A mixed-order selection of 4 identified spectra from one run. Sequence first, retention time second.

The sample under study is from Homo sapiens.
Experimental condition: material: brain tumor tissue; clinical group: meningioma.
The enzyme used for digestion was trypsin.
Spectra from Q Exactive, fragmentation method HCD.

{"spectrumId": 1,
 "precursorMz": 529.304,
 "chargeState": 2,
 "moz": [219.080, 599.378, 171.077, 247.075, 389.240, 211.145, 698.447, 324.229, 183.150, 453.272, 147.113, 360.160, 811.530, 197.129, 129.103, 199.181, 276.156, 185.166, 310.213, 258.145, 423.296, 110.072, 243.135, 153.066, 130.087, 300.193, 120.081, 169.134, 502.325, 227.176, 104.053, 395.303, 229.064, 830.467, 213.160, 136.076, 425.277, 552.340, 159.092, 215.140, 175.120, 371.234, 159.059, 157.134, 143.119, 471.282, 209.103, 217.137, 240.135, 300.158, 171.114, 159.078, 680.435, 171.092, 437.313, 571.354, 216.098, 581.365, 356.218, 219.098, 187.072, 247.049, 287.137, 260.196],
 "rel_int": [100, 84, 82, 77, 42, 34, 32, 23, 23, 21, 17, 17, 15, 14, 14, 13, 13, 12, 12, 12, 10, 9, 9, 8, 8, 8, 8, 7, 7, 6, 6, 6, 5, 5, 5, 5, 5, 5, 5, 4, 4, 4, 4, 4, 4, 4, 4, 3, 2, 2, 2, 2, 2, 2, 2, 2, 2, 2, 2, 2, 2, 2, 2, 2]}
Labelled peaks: 104.053 [imm(M)], 129.103 [y1-H2O], 130.087 [y1-NH3], 147.113 [y1], 169.134 [internal VP-CO], 183.150 [internal PI-CO], 185.166 [internal IV-CO], 197.129 [internal VP], 199.181 [internal IL-CO], 211.145 [internal PI], 213.160 [internal IV], 215.140 [internal LE-CO], 219.080 [a2], 227.176 [internal IL], 229.064 [b2-H2O], 243.135 [internal LE], 247.075 [b2], 258.145 [y2-H2O], 276.156 [y2], 300.193 [y5^2], 310.213 [internal IVP], 324.229 [internal PIL], 356.218 [internal ILE], 360.160 [b3], 371.234 [y3-H2O], 389.240 [y3], 423.296 [internal IVPI], 453.272 [internal PILE], 502.325 [y4], 581.365 [y5-H2O], 599.378 [y5], 680.435 [y6-H2O], 698.447 [y6], 811.530 [y7]
Proposed sequence: DMIVPILEK (prob. 99%)
tR = 114.0 min

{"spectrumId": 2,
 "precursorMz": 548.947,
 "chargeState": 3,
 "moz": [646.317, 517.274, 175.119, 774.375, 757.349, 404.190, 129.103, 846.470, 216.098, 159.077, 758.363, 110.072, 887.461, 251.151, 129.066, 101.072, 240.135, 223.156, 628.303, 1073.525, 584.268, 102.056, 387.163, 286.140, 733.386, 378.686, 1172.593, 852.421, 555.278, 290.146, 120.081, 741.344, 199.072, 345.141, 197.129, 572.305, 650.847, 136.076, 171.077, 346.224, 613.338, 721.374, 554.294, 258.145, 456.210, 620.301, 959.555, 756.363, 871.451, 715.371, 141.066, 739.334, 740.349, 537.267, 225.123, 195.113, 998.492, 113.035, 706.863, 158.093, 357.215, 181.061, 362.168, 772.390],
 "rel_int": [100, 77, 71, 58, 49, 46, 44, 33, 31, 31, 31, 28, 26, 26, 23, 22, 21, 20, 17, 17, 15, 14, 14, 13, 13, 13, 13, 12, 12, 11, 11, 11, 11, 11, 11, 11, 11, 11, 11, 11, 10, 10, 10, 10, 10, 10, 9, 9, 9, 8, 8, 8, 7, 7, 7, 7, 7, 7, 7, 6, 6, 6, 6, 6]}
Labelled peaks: 101.072 [imm(Q)], 102.056 [imm(E)], 158.093 [y1-NH3], 175.119 [y1], 199.072 [b2-NH3], 216.098 [b2], 240.135 [internal EK-H2O], 258.145 [internal EK], 286.140 [internal VE(+57.02)], 290.146 [y2], 345.141 [b3], 357.215 [internal EKV], 378.686 [y6-H2O^2], 387.163 [y3-NH3], 404.190 [y3], 456.210 [b4-NH3], 517.274 [y4], 537.267 [y8^2], 554.294 [b5-H2O], 555.278 [b5-NH3], 572.305 [b5], 628.303 [y5-H2O], 646.317 [y5], 650.847 [y10^2], 715.371 [y11^2], 741.344 [b6-NH3], 756.363 [y6-H2O], 757.349 [y6-NH3], 758.363 [b6], 772.390 [y12^2], 774.375 [y6], 871.451 [b7], 887.461 [y7], 1073.525 [y8], 1172.593 [y9]
Proposed sequence: TNEKVE(+57.02)LQELNDR (prob. 90%)
tR = 28.7 min

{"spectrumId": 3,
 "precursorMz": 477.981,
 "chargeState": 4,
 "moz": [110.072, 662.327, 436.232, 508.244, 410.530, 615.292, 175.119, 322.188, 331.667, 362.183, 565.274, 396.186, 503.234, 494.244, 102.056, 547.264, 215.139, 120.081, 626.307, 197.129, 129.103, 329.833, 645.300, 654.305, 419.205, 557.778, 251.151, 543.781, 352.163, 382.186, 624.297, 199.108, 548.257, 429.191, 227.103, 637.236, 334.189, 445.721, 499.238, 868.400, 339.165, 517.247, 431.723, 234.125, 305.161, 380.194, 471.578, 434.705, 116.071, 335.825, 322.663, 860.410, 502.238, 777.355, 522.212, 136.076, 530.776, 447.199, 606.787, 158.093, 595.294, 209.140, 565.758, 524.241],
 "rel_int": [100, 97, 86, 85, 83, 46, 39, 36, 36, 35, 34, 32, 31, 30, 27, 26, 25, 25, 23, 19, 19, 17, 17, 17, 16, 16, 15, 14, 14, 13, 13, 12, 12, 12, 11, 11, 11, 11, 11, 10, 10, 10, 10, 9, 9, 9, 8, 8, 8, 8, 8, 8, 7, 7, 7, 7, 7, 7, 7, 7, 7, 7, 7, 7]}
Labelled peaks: 102.056 [a1], 110.072 [imm(H)], 120.081 [imm(F)], 158.093 [y1-NH3], 175.119 [y1], 199.108 [internal PE-CO], 215.139 [a2], 227.103 [internal PE], 251.151 [internal LH], 305.161 [y2-NH3], 322.188 [y2], 322.663 [y5-H2O^2], 331.667 [y5^2], 352.163 [internal HVD], 362.183 [b3-H2O], 380.194 [b3], 419.205 [y3-NH3], 436.232 [y3], 445.721 [y14^4], 508.244 [b8-H2O^2], 517.247 [b8^2], 522.212 [b4-H2O], 547.264 [y4-H2O], 557.778 [b9-H2O^2], 565.274 [y4], 615.292 [b10-H2O^2], 624.297 [b10^2], 637.236 [b5-H2O], 645.300 [y5-NH3], 662.327 [y5], 777.355 [y6]
Proposed sequence: ELHC(+57.02)DKLHVDPENFR (prob. 99%)
tR = 32.0 min

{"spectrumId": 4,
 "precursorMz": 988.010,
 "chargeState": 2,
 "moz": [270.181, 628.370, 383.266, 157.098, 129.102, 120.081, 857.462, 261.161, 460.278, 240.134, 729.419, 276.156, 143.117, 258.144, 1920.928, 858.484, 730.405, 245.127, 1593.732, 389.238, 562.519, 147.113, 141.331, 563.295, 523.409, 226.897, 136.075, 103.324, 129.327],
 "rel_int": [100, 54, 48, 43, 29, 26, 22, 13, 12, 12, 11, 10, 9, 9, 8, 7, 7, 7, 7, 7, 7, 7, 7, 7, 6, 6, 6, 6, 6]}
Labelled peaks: 120.081 [imm(F)], 129.102 [a1], 147.113 [y1], 157.098 [b1], 240.134 [internal PAA], 258.144 [y2-H2O], 261.161 [internal LF], 270.181 [b2], 276.156 [y2], 383.266 [b3], 389.238 [y3], 460.278 [y4], 628.370 [y6], 729.419 [y7], 857.462 [y9]
Proposed sequence: (+43.01)-LLLFSDGNSQGATPAAIEK (prob. 90%)
tR = 180.1 min